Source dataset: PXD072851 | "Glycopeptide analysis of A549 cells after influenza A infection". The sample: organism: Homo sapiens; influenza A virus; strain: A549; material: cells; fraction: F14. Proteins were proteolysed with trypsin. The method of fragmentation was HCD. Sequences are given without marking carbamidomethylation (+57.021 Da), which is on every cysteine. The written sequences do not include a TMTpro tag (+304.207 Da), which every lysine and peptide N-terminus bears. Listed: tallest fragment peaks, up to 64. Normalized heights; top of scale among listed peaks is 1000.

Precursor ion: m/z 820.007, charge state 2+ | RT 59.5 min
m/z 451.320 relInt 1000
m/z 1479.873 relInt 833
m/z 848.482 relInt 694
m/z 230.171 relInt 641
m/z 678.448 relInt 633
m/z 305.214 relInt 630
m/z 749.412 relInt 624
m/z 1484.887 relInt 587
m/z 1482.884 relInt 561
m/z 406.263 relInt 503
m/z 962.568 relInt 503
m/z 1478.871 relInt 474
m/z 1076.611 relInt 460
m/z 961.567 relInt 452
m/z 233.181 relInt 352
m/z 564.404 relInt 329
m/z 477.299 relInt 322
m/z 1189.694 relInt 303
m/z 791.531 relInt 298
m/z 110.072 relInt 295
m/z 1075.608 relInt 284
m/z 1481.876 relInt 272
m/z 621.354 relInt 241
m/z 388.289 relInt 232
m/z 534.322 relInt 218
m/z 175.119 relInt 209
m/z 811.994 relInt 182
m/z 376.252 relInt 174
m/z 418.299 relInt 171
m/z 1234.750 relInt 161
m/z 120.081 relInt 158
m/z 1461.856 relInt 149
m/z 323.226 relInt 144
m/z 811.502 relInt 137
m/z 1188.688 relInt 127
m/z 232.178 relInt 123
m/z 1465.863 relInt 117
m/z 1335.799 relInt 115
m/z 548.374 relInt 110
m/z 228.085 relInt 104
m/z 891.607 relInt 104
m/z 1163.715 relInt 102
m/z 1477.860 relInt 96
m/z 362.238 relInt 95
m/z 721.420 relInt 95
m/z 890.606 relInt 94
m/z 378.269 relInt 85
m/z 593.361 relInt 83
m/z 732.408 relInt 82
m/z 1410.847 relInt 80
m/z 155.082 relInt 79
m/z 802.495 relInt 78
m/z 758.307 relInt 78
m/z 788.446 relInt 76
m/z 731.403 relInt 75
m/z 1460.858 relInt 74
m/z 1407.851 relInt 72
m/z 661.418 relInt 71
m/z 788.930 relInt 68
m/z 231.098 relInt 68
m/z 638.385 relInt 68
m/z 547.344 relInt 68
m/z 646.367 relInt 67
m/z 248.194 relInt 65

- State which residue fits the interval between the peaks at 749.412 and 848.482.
  gap=99.070; residue=valine (V); residue mass=99.068

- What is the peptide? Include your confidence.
  1. TAGSQVINLK, very high

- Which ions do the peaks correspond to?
  305.214 (intact tag); 378.269 (a1); 406.263 (b1); 451.320 (y1); 477.299 (b2); 534.322 (b3); 564.404 (y2); 593.361 (a4); 621.354 (b4); 661.418 (y3-NH3); 678.448 (y3); 721.420 (a5); 731.403 (b5-H2O); 749.412 (b5); 791.531 (y4); 848.482 (b6); 890.606 (y5); 891.607 (y5 13C); 961.567 (b7); 962.568 (b7 13C); 1075.608 (b8); 1188.688 (b9)

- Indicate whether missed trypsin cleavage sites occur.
  None present.

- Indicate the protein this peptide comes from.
  Zinc finger protein 532 (ZNF532, Q9HCE3, Homo sapiens), residues 460 to 469.

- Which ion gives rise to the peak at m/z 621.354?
  m/z 621.354 is due to b4, that is, the first 4 residues (TAGS), charge 1+.